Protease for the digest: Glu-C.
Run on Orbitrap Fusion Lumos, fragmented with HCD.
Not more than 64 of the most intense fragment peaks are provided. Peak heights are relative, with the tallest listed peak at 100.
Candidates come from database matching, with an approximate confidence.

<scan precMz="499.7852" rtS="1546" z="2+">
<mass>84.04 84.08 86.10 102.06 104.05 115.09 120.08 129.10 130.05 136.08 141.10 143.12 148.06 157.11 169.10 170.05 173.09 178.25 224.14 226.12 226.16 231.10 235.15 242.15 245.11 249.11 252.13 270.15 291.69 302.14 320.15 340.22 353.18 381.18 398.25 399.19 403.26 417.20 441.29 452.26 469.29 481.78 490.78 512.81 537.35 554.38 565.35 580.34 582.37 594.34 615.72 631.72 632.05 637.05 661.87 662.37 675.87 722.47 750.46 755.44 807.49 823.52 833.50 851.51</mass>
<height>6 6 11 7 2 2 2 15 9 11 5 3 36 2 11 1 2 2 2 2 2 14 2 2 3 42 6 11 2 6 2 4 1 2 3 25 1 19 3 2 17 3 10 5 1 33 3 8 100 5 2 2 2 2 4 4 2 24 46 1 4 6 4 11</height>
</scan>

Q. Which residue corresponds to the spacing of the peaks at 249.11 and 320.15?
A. The distance between the peaks is 71.04, which fits the residue mass of alanine (A), 71.04.

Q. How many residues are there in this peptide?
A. Residues: 9.

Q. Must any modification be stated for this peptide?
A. None.

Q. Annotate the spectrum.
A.
- y1 +E, 148.06
- y2 +T, 249.11
- y3 +A, 320.15
- y4 +P, 417.20
- b3 +RQL, 398.25
- b4 +A, 469.29
- b4^2, 235.15
- b5 +L, 582.37
- b5^2, 291.69
- b6^2 +P, 340.22
- b7 +A, 750.46
- b8 +T, 851.51
- y1-18, 130.05
- y2-18, 231.10
- y3-18, 302.14
- y4-18, 399.19
- b4-17, 452.26
- b5-17, 565.35
- b8-18, 833.50
- a4, 441.29
- a5, 554.38
- a7, 722.47
- a8, 823.52
- prec-18^2, 490.78
- PA-28 internal, 141.10
- PA internal, 169.10
- AT internal, 173.09
- QL internal, 242.15
- PAT-18 internal, 252.13
- PAT internal, 270.15
- imm(E-18), 84.04
- imm(L/I), 86.10
- imm(E), 102.06

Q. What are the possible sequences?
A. RQLALPATE (confident)

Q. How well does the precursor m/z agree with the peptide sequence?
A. From the calculated m/z, 499.7851, an error of +0.2 ppm follows.

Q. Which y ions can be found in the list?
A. y1, y2, y3 and y4.

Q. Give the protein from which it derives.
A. Ribosome biogenesis protein NOP53 (NOP53, Q9NZM5), residues 277 to 285.

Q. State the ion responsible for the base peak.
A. The peak at m/z 582.37 is the ion b5, which here means the first 5 residues (RQLAL), charge 1+.